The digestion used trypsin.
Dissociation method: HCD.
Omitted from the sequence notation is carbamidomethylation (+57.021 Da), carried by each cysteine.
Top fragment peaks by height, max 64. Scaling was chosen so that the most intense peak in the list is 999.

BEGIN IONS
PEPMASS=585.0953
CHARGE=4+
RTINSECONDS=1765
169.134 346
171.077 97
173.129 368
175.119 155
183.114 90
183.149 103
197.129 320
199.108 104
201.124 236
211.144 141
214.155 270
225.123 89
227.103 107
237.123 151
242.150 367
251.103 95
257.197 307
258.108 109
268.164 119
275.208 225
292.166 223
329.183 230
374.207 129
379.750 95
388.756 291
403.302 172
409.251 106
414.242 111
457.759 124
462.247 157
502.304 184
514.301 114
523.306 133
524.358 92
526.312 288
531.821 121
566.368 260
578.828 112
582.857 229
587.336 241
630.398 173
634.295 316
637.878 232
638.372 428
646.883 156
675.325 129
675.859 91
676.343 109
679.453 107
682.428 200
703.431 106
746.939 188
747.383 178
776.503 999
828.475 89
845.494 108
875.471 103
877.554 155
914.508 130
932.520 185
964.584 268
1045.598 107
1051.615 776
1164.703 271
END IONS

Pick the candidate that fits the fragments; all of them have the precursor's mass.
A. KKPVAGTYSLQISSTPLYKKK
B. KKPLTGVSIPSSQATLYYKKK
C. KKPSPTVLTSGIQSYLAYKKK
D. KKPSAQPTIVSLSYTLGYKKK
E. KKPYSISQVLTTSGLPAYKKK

Best fit: A
A count of matched b and y ions gives 24 for A, 4 for B, 4 for C, 4 for D and 6 for E.

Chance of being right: 0.99
Ions assigned:
| m/z | ion |
|---|---|
| 275.208 | y_2 |
| 403.302 | y_3 |
| 566.368 | y_4 |
| 679.453 | y_5 |
| 776.503 | y_6 |
| 388.756 | y_6(2+) |
| 877.554 | y_7 |
| 964.584 | y_8 |
| 1051.615 | y_9 |
| 526.312 | y_9(2+) |
| 1164.703 | y_10 |
| 582.857 | y_10(2+) |
| 646.883 | y_11(2+) |
| 703.431 | y_12(2+) |
| 746.939 | y_13(2+) |
| 828.475 | y_14(2+) |
| 257.197 | b_2 |
| 524.358 | b_5 |
| 682.428 | b_7 |
| 845.494 | b_8 |
| 932.520 | b_9 |
| 1045.598 | b_10 |
| 523.306 | b_10(2+) |
| 587.336 | b_11(2+) |
| 637.878 | y_11-18(2+) |
| 638.372 | y_11-17(2+) |
| 414.242 | b_8-18(2+) |
| 914.508 | b_9-18 |
| 457.759 | b_9-18(2+) |
| 514.301 | b_10-18(2+) |
| 578.828 | b_11-17(2+) |
| 169.134 | int(PV-28) |
| 173.129 | int(SL-28) |
| 183.114 | int(SL-18) |
| 183.149 | int(PL-28) |
| 197.129 | int(PV) |
| 199.108 | int(TP) |
| 201.124 | int(SL) |
| 211.144 | int(PL) |
| 214.155 | int(LQ-28) |
| 242.150 | int(LQ) |
| 251.103 | int(YS) |
| 268.164 | int(PVA) |
| 292.166 | int(YK) |
| 329.183 | int(SLQ) |
| 374.207 | int(PLY) |
| 502.304 | int(PLYK) |
| 630.398 | int(PLYKK) |